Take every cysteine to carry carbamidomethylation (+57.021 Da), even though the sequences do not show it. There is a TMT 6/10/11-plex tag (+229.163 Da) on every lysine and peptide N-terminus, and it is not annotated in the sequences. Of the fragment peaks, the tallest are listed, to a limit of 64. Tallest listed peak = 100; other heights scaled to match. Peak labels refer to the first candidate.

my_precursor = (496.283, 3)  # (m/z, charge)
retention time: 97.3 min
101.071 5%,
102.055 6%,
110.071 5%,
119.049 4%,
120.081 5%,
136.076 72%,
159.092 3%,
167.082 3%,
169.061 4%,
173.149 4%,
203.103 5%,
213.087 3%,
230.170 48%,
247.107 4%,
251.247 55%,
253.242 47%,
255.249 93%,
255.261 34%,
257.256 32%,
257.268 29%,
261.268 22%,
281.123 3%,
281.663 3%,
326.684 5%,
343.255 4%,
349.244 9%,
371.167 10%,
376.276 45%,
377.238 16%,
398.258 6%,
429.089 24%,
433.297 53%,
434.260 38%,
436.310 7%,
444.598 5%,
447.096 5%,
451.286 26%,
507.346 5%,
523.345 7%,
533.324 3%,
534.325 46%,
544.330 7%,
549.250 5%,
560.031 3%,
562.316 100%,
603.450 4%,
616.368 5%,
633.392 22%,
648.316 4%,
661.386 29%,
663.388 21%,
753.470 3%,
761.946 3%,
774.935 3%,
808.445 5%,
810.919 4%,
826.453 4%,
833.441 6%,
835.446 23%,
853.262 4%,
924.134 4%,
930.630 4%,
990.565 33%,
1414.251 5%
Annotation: imm. Q (101.071) | imm. E (102.055) | imm. F (120.081) | imm. Y (136.076) | intact tag (230.170) | a1 (349.244) | y1 (376.276) | b1 (377.238) | y2 (433.297) | b2 (434.260) | a3 (534.325) | y3-H2O (544.330) | b3 (562.316) | a4 (633.392) | b4 (661.386) | y4 (663.388) | y5-H2O (808.445) | y5 (826.453)
Best hit: FGQVYTEGK
Estimated confidence: 0.99
Runners-up: none
Formula: C63[13C]8H109N13[15N]2O19
Calculated mass: 1485.8233 Da
Matched intensity: 48%
Backbone bonds with an ion: 7 of 8
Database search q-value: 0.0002
Precursor neutral mass: 1485.827 Da

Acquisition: Taxonomy: Cyprinodon variegatus. Recorded for this sample: run type: fraction series; material: liver; sex: male; TMT mix: 5 ethinyl estradiol 100 ng/L pools and 5 solvent control (DMSO) pools; time: 7 days exposure. enzyme=trypsin. The measurements were made on LTQ Orbitrap Elite.